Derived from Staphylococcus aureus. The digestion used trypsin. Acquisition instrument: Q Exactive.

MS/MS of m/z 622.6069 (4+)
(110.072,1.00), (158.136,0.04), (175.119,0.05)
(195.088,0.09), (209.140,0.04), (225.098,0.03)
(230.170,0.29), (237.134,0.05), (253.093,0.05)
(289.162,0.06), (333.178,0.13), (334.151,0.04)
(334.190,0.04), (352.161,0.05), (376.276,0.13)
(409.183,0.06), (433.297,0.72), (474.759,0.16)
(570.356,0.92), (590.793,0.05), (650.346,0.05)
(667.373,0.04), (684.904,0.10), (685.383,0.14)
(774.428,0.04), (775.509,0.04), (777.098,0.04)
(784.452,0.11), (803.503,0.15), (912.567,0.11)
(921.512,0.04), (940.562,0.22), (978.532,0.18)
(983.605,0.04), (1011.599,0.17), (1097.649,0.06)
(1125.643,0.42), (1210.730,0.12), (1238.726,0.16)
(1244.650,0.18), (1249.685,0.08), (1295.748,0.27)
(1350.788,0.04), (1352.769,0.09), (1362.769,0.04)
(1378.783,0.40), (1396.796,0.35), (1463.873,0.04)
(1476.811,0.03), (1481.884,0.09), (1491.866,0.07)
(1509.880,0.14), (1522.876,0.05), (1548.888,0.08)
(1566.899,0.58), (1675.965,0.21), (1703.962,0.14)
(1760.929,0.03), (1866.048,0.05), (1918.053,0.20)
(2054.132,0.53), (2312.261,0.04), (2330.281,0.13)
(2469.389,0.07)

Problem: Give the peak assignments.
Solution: y1+ +K[TMT6plex] 376.276; y2+ +G 433.297; y3+ +H 570.356; y4+ +D 685.383; y5+ +V 784.452; y6+ +H 921.512; y7+ +G 978.532; y10+ +GTI 1249.685; y11+ +I 1362.769; y12+ +N 1476.811; y13++ +A 774.428; b3+ +[TMT6plex]-SK[TMT6plex]E 803.503; b4+ +H 940.562; b5+ +A 1011.599; b6+ +N 1125.643; b7+ +I 1238.726; b8+ +G 1295.748; b9+ +T 1396.796; b10+ +I 1509.880; b11+ +G 1566.899; b12+ +H 1703.962; b14+ +VD 1918.053; y4-H2O+ 667.373; y4-H2O++ 334.190; b9-H2O+ 1378.783; b10-H2O+ 1491.866; b11-H2O+ 1548.888; a3+ 775.509; a4+ 912.567; a5+ 983.605; a6+ 1097.649; a7+ 1210.730; a10+ 1481.884; a12+ 1675.965; int(GH) 195.088; int(HV-CO) 209.140; int(DH-CO) 225.098; int(HV) 237.134; int(DH) 253.093; int(HVD) 352.161; int(GHVD) 409.183; immonium H 110.072; cleaved tag 230.170

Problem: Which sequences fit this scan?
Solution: [TMT6plex]-SK[TMT6plex]EHANIGTIGHVDHGK[TMT6plex] (very strong, 99%)

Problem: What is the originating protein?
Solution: Elongation factor Tu (tuf, P64028), residues 9 to 25.

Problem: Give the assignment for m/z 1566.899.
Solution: The identity of the m/z 1566.899 peak is b11+: the first 11 residues (SKEHANIGTIG), charge 1+.